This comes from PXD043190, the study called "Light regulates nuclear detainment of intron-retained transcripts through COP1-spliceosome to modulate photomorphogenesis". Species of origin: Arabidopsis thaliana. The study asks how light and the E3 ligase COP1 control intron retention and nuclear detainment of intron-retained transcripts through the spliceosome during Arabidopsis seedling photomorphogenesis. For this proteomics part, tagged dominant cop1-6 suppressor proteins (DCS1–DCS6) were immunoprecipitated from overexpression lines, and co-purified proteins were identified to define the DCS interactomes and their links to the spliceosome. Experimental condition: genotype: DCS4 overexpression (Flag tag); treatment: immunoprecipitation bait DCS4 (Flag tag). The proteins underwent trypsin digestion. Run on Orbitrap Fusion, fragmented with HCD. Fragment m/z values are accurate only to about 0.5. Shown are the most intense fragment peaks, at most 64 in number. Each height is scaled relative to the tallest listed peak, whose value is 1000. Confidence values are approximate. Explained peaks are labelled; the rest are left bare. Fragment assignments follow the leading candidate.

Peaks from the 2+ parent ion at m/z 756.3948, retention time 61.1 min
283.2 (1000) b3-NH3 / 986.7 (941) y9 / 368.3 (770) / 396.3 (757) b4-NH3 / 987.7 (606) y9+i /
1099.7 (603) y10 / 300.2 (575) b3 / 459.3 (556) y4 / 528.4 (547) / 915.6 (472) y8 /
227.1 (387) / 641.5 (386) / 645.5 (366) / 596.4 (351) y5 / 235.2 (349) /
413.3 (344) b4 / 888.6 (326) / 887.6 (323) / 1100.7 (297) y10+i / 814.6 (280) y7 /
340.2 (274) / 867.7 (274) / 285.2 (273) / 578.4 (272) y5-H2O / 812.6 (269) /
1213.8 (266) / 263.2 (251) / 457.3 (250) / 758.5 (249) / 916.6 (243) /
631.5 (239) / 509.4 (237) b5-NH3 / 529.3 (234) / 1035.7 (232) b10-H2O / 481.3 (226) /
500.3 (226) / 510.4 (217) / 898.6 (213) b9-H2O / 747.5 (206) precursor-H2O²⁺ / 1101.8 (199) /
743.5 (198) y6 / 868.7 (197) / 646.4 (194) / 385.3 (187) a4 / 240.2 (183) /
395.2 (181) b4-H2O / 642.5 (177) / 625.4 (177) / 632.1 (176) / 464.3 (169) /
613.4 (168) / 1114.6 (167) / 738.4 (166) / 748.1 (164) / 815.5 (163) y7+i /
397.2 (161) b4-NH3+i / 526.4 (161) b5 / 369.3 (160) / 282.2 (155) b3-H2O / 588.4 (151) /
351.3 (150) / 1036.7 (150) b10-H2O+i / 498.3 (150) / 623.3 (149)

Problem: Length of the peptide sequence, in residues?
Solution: Residue count: 14.

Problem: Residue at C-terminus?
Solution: Threonine [T].

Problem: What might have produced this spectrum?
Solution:
* QGNLLATAFHPELT (secure, 99%)

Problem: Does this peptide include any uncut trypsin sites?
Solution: None.